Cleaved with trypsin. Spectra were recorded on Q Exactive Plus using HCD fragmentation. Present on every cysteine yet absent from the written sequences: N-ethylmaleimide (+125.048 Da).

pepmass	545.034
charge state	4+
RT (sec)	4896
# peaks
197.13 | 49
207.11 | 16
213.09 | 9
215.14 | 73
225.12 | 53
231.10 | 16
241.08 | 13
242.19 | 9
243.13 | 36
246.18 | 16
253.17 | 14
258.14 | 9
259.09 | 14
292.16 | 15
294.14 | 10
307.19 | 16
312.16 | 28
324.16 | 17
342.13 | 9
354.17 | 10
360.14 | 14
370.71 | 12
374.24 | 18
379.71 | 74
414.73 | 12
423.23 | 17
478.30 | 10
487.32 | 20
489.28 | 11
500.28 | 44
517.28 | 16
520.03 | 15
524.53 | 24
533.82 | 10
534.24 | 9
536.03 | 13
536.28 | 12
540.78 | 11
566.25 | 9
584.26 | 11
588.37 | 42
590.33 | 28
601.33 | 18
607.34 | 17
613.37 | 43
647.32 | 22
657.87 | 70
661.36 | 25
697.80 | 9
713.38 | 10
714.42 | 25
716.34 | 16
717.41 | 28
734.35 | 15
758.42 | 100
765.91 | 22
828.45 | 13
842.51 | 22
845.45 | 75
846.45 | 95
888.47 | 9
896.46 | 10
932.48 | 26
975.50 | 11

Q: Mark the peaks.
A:
b2-NH3	253.17
y2-NH3	258.14
y5++	307.19
b5++	324.16
internal ETE-H2O	342.13
internal ETE	360.14
y8++	478.30
b4	500.28
y9-H2O++	533.82
internal RTEM(+15.99)	534.24
parent-NH3++++	540.78
y10++	607.34
y5	613.37
b5	647.32
y11++	657.87
y12-H2O++	713.38
y6	714.42
b6-H2O	716.34
b6	734.35
y13++	765.91
y7	842.51

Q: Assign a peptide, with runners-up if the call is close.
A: IRTEM(+15.99)SETEEIKTPLQQK
Conf.: high

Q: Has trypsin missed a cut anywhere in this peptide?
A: No cut occurred after R2 and K12, so the count is 2.

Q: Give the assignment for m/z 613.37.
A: The m/z 613.37 peak is y5, meaning the last 5 residues (PLQQK), charge 1+.

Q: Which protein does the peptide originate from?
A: Calcium-transporting ATPase sarcoplasmic/endoplasmic reticulum type (SERCA, P22700), residues 235 to 252.

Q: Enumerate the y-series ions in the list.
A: y5, y6, y7, y8, y10, y11 and y13.